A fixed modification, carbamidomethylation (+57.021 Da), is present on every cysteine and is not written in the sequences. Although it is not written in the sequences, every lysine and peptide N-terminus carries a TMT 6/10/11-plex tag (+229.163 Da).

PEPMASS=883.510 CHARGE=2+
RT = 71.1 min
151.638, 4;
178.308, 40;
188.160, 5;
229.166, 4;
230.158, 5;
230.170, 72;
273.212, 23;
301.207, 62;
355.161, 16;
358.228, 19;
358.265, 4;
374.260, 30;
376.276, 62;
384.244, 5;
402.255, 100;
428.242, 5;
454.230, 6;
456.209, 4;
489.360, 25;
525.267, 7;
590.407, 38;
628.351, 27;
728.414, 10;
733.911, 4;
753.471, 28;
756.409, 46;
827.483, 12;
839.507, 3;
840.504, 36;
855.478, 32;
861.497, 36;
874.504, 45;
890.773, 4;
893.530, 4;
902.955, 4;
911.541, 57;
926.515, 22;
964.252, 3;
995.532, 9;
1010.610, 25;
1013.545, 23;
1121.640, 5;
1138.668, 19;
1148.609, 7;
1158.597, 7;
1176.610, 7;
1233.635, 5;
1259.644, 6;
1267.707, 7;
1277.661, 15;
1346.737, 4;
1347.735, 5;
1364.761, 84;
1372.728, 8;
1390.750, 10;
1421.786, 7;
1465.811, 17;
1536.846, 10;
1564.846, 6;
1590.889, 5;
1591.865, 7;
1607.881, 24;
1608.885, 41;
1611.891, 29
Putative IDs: {"ATPEQVASYTLK": "99%"}
PTMs: only the fixed ones | Theoretical neutral mass: 1765.0027 Da | Share of listed intensity explained: 79% | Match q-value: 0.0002 | Stretches of unproven order: none
Fragment matches:
y1 376.28
y2 489.36
y3 590.41
y4 753.47
y5 840.50
y6 911.54
y7 1010.61
y8 1138.67
y9 1267.71
y10 1364.76
y11 1465.81
b1 301.21
b2 402.26
b4 628.35
b5 756.41
b6 855.48
b7 926.52
b8 1013.55
b9 1176.61
b10 1277.66
b11 1390.75
y1-H2O 358.27
y6-H2O 893.53
y8-NH3 1121.64
y10-NH3 1347.74
b2-H2O 384.24
b8-H2O 995.53
b9-H2O 1158.60
b10-H2O 1259.64
b11-H2O 1372.73
a1 273.21
a2 374.26
a5 728.41
a6 827.48
a9 1148.61
precursor-H2O²⁺ 874.50
int. PEQ 355.16
int. PEQV 454.23
int. TPEQ 456.21
int. PEQVA 525.27
tag ion 230.17

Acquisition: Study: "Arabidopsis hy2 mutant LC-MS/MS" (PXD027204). Taxonomy: Arabidopsis thaliana. Sample details: strain: Col-4; material: seedlings; genotype: wild type; medium: half-strength Murashige and Skoog, 1% sucrose, agar; fraction: 5. Protease for the digest: trypsin. MS2 spectra: HCD, acquired on Orbitrap Fusion Lumos.